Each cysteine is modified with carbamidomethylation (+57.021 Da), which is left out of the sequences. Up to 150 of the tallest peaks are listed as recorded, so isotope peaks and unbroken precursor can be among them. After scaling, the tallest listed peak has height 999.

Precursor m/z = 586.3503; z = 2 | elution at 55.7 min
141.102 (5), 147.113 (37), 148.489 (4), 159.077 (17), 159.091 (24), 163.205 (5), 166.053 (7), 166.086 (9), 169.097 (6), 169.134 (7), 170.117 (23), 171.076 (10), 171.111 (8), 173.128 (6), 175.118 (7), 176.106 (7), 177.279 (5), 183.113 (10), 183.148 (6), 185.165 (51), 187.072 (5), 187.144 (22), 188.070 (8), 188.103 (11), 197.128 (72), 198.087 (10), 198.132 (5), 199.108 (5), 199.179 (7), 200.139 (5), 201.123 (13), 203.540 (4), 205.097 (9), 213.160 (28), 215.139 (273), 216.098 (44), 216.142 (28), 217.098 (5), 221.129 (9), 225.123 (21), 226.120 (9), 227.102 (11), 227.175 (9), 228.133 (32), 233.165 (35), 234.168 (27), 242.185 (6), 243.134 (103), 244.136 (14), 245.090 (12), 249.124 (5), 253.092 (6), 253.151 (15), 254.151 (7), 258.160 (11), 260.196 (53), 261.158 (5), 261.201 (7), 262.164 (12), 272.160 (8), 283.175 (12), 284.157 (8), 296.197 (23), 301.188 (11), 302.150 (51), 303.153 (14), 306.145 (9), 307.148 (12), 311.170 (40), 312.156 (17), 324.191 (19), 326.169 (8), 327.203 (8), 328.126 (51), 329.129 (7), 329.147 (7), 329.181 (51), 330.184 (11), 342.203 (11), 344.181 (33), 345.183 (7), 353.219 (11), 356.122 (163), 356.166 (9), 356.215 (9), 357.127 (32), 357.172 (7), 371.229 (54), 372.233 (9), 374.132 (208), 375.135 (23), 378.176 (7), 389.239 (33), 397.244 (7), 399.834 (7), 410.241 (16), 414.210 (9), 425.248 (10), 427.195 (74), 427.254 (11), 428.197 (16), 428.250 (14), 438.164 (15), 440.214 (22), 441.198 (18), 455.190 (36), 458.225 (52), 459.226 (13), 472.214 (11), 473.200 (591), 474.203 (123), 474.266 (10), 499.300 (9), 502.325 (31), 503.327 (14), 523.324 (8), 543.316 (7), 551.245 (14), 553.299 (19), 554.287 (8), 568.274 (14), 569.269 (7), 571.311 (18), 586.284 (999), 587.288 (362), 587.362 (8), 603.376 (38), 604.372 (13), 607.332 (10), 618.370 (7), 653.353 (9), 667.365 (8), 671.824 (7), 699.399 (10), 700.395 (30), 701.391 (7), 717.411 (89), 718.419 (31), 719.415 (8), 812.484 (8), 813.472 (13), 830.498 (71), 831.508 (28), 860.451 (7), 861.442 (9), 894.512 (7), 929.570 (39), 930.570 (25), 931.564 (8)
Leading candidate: EIVLNTLELK, probability 0.99
Modifications: none
Formula: C53H94N12O17
Precursor error: +0.0 ppm
Protein's organism: Madurella mycetomatis
Measured neutral mass: 1170.686 Da
Fragment ions: 147.113: y1, 215.139: a2, 216.142: a2 isotope, 225.123: b2-H2O, 242.185: y2-H2O, 243.134: b2, 244.136: b2 isotope, 260.196: y2, 261.201: y2 isotope, 311.170: LNT-H2O internal, 324.191: b3-H2O, 326.169: TLE-H2O internal, 327.203: VLN internal, 329.181: LNT internal, 330.184: LNT internal isotope, 342.203: b3, 344.181: TLE internal, 345.183: TLE internal isotope, 356.215: LEL internal, 371.229: y3-H2O, 372.233: y3-H2O isotope, 389.239: y3, 428.250: VLNT internal, 458.225: NTLE internal, 459.226: NTLE internal isotope, 502.325: y4, 503.327: y4 isotope, 603.376: y5, 653.353: b6-NH3, 699.399: y6-H2O, 700.395: y6-NH3, 717.411: y6, 718.419: y6 isotope, 812.484: y7-H2O, 813.472: y7-NH3, 830.498: y7, 831.508: y7 isotope, 929.570: y8, 930.570: y8 isotope

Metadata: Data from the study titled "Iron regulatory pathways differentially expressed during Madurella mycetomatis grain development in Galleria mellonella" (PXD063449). Derived from Madurella mycetomatis. Madurella mycetomatis grain formation was studied in a Galleria mellonella larval infection model by transcriptomics. Experimental condition: strain: MM55; material: mycelia; treatment: iron limitation; time: 7 days; medium: iron-deplete yeast nitrogen base with glucose and glutamine, pH 6.5; extract: SDS lysate, FASP tryptic digest. Digestion of the proteins employed trypsin. Acquired on Q Exactive with HCD.